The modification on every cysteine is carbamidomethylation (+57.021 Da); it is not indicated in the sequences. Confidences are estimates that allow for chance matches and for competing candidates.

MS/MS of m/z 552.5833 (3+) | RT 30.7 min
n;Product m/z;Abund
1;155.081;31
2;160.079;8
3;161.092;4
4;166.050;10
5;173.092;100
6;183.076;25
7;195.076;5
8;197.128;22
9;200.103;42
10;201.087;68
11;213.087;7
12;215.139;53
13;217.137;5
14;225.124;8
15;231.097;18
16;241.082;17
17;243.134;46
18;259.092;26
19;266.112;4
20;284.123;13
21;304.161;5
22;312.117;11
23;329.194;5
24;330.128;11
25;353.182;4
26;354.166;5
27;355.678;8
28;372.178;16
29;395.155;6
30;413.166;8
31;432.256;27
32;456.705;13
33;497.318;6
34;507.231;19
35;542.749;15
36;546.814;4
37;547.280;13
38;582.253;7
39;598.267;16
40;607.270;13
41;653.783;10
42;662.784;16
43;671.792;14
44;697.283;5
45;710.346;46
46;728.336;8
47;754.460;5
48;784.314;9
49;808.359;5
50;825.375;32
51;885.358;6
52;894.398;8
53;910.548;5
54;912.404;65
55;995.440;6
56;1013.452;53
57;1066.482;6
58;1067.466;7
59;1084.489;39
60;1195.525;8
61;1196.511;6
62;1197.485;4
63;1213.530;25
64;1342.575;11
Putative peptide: AQ(deam)IEEATSDYDREK [80%]; AQIEEATSDYDREK via the M+1 peak [15%]
The extra dalton could be deamidation or an isotope peak.
From protein: Chaperonin GroEL (groEL, Q1LQS4)
Precursor neutral mass: 1654.728 Da
Fragment annotation (best match): [(173.092, "a2"), (183.076, "b2-H2O"), (201.087, "b2"), (215.139, "internal-Q(deam)I-CO"), (231.097, "internal-EE-CO"), (241.082, "internal-EE-H2O"), (243.134, "internal-Q(deam)I"), (259.092, "internal-EE"), (312.117, "internal-EEA-H2O"), (330.128, "internal-EEA"), (354.166, "internal-Q(deam)IE-H2O"), (355.678, "y5++"), (372.178, "internal-Q(deam)IE"), (432.256, "y3"), (456.705, "y7++"), (507.231, "y8++"), (542.749, "y9++"), (547.280, "y4"), (598.267, "y10-H2O++"), (607.270, "y10++"), (662.784, "y11-H2O++"), (671.792, "y11++"), (710.346, "y5"), (728.336, "y12++"), (825.375, "y6"), (894.398, "y7-H2O"), (912.404, "y7"), (995.440, "y8-H2O"), (1013.452, "y8"), (1066.482, "y9-H2O"), (1067.466, "y9-NH3"), (1084.489, "y9"), (1195.525, "y10-H2O"), (1196.511, "y10-NH3"), (1213.530, "y10"), (1342.575, "y11")]

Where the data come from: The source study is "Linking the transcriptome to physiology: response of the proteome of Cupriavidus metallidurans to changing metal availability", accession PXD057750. The specimen is from Cupriavidus metallidurans CH34. Conditions of this sample: medium: Tris-buffered mineral salt medium with sodium gluconate. Peptides were generated by digestion with trypsin. Precursors were fragmented using HCD; instrument: Orbitrap Exploris 480.